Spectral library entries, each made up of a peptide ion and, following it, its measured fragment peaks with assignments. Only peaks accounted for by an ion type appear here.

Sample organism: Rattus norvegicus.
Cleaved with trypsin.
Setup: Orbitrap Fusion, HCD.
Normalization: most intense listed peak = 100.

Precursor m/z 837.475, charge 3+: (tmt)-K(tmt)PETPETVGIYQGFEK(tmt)
[120.081,8] (immonium F)
[136.076,33] (immonium Y)
[181.097,8] (TP-H2O internal)
[199.108,8] (TP internal)
[227.103,14] (PE internal)
[230.170,100] (intact tag)
[292.129,9] (YQ internal)
[294.218,9] (b1++)
[310.140,10] (PET-H2O internal)
[328.150,15] (PET internal)
[349.151,4] (YQG internal)
[376.276,42] (y1)
[407.266,35] (b3++)
[448.785,5] (b4-H2O++)
[457.790,31] (b4++)
[487.309,5] (y2-H2O)
[505.319,25] (y2)
[559.434,22] (a1)
[570.838,71] (b6++)
[587.429,65] (b1)
[612.356,32] (b7-H2O++)
[621.362,52] (b7++)
[652.388,15] (y3)
[661.891,8] (b8-H2O++)
[670.897,10] (b8++)
[699.407,33] (b9++)
[709.409,46] (y4)
[785.530,6] (a3)
[813.525,14] (b3)
[820.442,16] (y5-NH3)
[886.577,8] (a4)
[914.572,14] (b4)
[1000.531,18] (y6)
[1140.666,7] (b6)
[1170.636,7] (y8)
[1241.711,6] (b7)
[1397.806,5] (b9)
Assignment confidence: firm, 99%